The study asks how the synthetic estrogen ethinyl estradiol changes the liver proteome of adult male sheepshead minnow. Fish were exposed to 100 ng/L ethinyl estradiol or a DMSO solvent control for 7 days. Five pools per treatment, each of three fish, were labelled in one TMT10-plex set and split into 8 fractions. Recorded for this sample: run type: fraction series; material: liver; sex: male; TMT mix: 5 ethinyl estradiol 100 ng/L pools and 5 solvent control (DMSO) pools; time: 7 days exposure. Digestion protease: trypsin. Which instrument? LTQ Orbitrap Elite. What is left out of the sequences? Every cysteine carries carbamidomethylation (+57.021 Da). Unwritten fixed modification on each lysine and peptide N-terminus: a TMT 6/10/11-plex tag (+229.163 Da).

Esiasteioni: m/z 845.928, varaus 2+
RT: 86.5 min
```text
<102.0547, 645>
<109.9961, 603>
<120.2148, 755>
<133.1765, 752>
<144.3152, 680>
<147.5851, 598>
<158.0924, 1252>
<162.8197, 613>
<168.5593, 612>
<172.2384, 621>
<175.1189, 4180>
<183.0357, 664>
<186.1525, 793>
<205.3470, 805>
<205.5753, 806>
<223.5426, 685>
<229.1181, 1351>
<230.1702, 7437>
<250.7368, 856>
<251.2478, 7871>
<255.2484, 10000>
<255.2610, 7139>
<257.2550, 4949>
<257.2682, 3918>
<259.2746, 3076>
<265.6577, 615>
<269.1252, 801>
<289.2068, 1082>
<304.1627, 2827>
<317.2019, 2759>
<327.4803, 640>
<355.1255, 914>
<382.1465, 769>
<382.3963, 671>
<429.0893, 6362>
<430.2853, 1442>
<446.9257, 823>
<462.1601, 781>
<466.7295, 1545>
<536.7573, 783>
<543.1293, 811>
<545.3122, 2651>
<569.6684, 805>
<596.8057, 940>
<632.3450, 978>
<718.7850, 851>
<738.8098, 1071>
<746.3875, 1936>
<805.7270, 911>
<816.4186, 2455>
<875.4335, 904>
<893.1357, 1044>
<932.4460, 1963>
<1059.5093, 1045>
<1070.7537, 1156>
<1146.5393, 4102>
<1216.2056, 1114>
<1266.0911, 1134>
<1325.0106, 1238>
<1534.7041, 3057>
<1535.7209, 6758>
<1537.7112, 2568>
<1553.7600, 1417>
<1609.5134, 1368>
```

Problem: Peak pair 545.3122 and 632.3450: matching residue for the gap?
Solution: Measured gap 87.0328 versus residue mass 87.0320: a match to serine (S).

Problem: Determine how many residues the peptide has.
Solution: 14 residues in total.

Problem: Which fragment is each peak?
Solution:
- y1, 175.1189
- y2, 304.1627
- y8, 816.4186
- y10, 1059.5093
- y11, 1146.5393
- b1, 317.2019
- b2, 430.2853
- b3, 545.3122
- b4, 632.3450
- b5, 746.3875
- b6, 875.4335
- b7, 932.4460
- y1-NH3, 158.0924
- a1, 289.2068
- imm. E, 102.0547
- cleaved tag, 230.1702

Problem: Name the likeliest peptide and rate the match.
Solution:
* SLDSNEGAALAEER - 99%